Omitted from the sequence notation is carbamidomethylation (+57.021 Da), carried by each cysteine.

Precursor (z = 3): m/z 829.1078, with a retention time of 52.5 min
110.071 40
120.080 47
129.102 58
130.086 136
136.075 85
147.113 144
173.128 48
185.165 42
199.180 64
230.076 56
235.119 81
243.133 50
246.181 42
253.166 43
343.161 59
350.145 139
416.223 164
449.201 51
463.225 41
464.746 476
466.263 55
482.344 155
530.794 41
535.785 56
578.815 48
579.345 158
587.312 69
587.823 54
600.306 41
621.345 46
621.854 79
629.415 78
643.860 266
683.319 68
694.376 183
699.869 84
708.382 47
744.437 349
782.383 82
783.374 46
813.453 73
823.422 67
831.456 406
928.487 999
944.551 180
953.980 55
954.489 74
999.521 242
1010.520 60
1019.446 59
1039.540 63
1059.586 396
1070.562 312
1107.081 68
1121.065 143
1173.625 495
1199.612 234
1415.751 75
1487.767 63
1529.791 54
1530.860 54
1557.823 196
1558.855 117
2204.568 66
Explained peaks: 928.487 y8; 1173.625 b10; 464.746 y8(2+); 831.456 b7; 1059.586 b9; 744.437 b6; 1070.562 y10; 643.860 b11(2+); 999.521 y9; 1199.612 y11; 1557.823 b14; 694.376 y6; 944.551 b8; 416.223 y7(2+); 579.345 y5; 147.113 y1; 350.145 internal-PHD; 130.086 y1-NH3; 136.075 immonium Y; 699.869 b12-NH3(2+); 235.119 internal-PH; 1415.751 b12; 954.489 b17(2+) M+1; 813.453 b7-H2O; 587.312 b10(2+); 823.422 precursor-NH3(3+); 1010.520 b18(2+); 343.161 internal-IDN; 129.102 y1-H2O; 535.785 y10(2+); 230.076 internal-DN; 953.980 b17(2+); 466.263 y4; 449.201 internal-VFDS; 243.133 internal-LE; 120.080 immonium F; 708.382 b12(2+); 246.181 y2; 600.306 y11(2+); 110.071 immonium H
Interpretation: (ac)-VKIVFDSIDNLEAAPHDIGYVK
Estimated probability: 0.99
Mods: acetylation on the N-terminus
Matched intensity: 81%
Protein: N-acetyl-D-glucosamine kinase (NAGK, Q9UJ70)
Measured neutral mass: 2484.302 Da

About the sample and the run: Source organism: Homo sapiens. Method used for fragmentation: HCD.